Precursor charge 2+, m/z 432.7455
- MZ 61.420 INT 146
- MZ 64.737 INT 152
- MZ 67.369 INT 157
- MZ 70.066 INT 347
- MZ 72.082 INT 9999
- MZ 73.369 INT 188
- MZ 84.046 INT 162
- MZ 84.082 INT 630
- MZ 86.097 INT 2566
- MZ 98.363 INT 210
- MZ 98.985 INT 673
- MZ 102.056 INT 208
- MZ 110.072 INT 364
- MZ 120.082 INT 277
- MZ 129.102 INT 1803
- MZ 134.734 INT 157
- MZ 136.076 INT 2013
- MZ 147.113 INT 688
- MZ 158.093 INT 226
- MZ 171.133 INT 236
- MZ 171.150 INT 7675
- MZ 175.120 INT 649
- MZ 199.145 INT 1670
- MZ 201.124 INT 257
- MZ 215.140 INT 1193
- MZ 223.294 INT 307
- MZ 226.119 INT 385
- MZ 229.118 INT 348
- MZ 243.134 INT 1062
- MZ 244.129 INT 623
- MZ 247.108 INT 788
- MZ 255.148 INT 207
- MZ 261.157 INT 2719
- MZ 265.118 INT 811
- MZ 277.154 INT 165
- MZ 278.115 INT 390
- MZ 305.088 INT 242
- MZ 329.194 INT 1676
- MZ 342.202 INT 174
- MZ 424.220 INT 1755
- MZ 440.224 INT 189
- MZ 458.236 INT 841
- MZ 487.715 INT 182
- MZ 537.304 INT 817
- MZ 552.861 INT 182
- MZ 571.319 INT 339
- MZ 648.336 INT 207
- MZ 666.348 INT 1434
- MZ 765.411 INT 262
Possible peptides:
#1 VVEIYNK 0.99
Modified residues: none | Precursor mass error: +1.4 ppm | Explained intensity: 80% | Protein: Uncharacterized protein (SMACR_06851, A0A8S8ZPC3) | Protein positions: 128-134 | Protein's organism: Sordaria macrospora | Precursor neutral mass: 863.476 Da | Residues the ladder does not order: none
What each peak is:
72.082 → immonium V
171.150 → a2
261.157 → y2
86.097 → immonium L/I
136.076 → immonium Y
129.102 → y1-H2O
424.220 → y3
199.145 → b2
666.348 → y5
215.140 → internal EI-CO
243.134 → internal EI
537.304 → y4
147.113 → y1
84.082 → immonium K-NH3
244.129 → y2-NH3
278.115 → internal YN
229.118 → internal VE
765.411 → y6
201.124 → internal VE-CO
102.056 → immonium E
648.336 → y5-H2O
342.202 → internal VEI
277.154 → internal IY
84.046 → immonium E-H2O

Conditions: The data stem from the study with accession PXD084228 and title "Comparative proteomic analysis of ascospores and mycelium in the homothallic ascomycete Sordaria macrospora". The biological material was derived from Sordaria macrospora. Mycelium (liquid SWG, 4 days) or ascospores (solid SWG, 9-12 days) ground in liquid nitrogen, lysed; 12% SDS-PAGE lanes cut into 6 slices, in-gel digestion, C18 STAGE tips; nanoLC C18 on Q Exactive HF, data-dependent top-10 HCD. The sample: genotype: wild type; medium: SWG medium. Proteins were proteolysed with trypsin. The fragmentation method was HCD, and the measurements were made on Q Exactive HF.